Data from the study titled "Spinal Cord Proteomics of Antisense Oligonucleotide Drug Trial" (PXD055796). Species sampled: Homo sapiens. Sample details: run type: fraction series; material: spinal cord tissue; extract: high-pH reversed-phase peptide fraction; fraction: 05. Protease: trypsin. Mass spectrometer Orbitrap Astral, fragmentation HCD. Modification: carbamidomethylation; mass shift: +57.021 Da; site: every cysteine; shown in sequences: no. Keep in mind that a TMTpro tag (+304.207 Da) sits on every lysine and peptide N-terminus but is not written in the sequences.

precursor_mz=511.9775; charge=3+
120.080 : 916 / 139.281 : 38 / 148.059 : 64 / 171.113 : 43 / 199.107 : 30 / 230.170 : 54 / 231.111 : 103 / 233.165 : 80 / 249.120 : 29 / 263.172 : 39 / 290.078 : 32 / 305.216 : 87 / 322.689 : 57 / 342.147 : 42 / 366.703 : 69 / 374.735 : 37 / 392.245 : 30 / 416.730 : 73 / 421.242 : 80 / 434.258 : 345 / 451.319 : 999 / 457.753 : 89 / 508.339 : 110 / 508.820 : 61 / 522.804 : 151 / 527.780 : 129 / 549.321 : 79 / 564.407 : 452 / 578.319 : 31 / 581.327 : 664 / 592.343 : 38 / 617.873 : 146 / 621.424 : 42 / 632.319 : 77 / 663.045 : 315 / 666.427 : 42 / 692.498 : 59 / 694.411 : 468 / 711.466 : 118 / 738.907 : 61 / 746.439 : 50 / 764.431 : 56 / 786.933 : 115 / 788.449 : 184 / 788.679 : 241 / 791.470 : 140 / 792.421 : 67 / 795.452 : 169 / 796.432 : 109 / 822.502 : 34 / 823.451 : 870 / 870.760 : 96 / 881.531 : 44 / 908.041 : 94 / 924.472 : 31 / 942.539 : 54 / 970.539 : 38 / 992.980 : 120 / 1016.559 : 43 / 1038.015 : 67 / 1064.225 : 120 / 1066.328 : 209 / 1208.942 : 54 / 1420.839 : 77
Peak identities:
451.32 y1
564.41 y2
711.47 y3
434.26 b1
581.33 b2
694.41 b3
823.45 b4
970.54 b5
822.50 y4-H2O
666.43 a3
120.08 imm. F
305.22 intact tag
Matches: {"EFIEFLK": "almost certain"}
Theoretical neutral mass: 1532.9100 Da | Precursor error: +0.5 ppm | Cleavages seen: 6 of 6 | From protein: Rab5 GDP/GTP exchange factor (RABGEF1, Q9UJ41) | Protein positions: 141-147 | Measured neutral mass: 1532.911 Da | Order taken from the database: none